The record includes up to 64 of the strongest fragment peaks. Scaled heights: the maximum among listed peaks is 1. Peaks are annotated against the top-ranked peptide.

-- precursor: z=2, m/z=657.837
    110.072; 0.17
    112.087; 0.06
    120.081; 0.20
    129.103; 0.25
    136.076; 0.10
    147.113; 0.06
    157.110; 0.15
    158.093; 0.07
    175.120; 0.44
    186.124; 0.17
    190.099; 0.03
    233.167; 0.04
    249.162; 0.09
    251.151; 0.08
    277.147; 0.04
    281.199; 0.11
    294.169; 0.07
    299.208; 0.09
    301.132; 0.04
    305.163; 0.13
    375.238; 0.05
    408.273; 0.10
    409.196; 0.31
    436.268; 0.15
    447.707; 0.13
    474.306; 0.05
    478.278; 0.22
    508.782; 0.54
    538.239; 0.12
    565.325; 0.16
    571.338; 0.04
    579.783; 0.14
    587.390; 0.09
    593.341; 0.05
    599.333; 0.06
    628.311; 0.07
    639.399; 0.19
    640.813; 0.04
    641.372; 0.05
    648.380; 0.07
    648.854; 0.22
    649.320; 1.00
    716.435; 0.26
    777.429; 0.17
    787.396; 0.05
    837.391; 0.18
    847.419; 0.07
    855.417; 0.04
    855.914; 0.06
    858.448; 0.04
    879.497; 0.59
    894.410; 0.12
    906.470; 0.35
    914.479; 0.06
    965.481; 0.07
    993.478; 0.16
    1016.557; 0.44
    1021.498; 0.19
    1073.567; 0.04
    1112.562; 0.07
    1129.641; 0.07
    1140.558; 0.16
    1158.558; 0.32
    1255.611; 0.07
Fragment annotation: 175.120 (y(1)); 478.278 (y(4)); 777.429 (y(7)); 906.470 (y(8)); 1021.498 (y(9)); 1158.558 (y(10)); 579.783 (y(10)++); 294.169 (b(2)); 409.196 (b(3)); 538.239 (b(4)); 837.391 (b(7)); 894.410 (b(8)); 447.707 (b(8)++); 993.478 (b(9)); 1140.558 (b(10)); 157.110 (y(1)-H2O); 158.093 (y(1)-NH3); 305.163 (y(2)-NH3); 965.481 (a(9)); 649.320 (precursor-NH3++); 110.072 (immonium H); 112.087 (immonium R-NH3); 120.081 (immonium F)
ID: RHDEGLEGVFR
P(correct): 99%
Formula: C56H87N19O18 | Calculated mass: 1313.6476 Da | Bonds covered: 8 of 10 | Protein: DNA-directed RNA polymerase subunit beta (rpoB, Q727C7) | Position in protein: 40-50 | Observed mass: 1313.659 Da | Order taken from the database: G5-E7
Likely interfering peptide: GKIHYEIVSIR (2+, m/z 657.88): 186.124 (b(2)); 299.208 (b(3)); 375.238 (y(3)); 436.268 (b(4)); 474.306 (y(4)); 587.390 (y(5)); 599.333 (b(5)); 716.435 (y(6)); 879.497 (y(7)); 1016.557 (y(8)); 1129.641 (y(9))

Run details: Species in the dataset: Nitratidesulfovibrio vulgaris str. Hildenborough and Methanococcus maripaludis S2. Experimental condition: material: whole cells; medium: CCMA medium, anaerobic, 37 °C; time: stationary phase. The peptides come from proteins digested with trypsin. The instrument in this experiment was Orbitrap Exploris 480; ions were fragmented by HCD.